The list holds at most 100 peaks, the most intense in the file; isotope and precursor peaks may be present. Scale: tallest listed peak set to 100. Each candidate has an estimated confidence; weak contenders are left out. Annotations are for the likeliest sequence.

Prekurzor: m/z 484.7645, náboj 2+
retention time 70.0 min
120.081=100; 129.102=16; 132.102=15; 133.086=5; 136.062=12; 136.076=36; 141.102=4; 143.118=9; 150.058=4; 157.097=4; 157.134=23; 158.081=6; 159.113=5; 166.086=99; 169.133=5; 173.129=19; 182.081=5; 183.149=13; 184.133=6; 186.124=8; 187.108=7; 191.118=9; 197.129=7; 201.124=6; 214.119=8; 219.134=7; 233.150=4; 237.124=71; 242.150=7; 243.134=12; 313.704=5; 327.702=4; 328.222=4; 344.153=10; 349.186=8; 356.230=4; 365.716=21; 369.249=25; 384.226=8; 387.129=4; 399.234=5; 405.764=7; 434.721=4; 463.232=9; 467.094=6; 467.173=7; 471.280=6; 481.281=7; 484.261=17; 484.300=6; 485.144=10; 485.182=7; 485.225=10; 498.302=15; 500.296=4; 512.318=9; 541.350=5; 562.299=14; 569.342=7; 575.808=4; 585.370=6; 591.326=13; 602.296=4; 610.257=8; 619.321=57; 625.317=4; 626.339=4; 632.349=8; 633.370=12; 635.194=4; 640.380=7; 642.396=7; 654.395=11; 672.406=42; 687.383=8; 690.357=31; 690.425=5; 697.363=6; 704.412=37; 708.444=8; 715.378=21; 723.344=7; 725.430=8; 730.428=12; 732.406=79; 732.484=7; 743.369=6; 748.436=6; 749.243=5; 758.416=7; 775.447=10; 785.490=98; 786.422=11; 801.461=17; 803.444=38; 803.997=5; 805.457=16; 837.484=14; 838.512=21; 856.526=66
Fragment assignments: 120.081 is immonium F, 136.076 is immonium Y, 166.086 is y1, 237.124 is y2, 242.150 is int GIA, 349.186 is b3, 384.226 is int NVGI, 399.234 is int GKNV, 463.232 is b4, 562.299 is b5, 591.326 is a6, 602.296 is b6-NH3, 619.321 is b6, 704.412 is a7, 715.378 is b7-NH3, 732.406 is b7, 748.436 is y7, 775.447 is a8, 786.422 is b8-NH3, 803.444 is b8, 805.457 is y8
Proposed peptides: {"YGKNVGIAF": "99%"}
Modified residues: none | Theoretical neutral mass: 967.5127 Da | Mass error: +1.8 ppm | Protein match: All trans-polyprenyl-diphosphate synthase PDSS1 (PDSS1, Q5T2R2) | Protein's organism: Homo sapiens
Further peaks fit a co-eluting peptide: IAISRTPVL (2+), giving 132.102 is y1, 328.222 is y3, 541.350 is b5, 585.370 is y5, 642.396 is b6, 672.406 is y6, 785.490 is y7, 838.512 is b8, 856.526 is y8

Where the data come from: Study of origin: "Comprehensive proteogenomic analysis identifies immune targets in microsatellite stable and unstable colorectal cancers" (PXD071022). The sample derives from Homo sapiens. The sample: material: primary tumor tissue (colon); clinical group: colorectal adenocarcinoma; extract: HLA class I peptides (W6/32 immunoprecipitation). These peptides were analyzed without prior protease digestion. Acquisition was done on Orbitrap Ascend.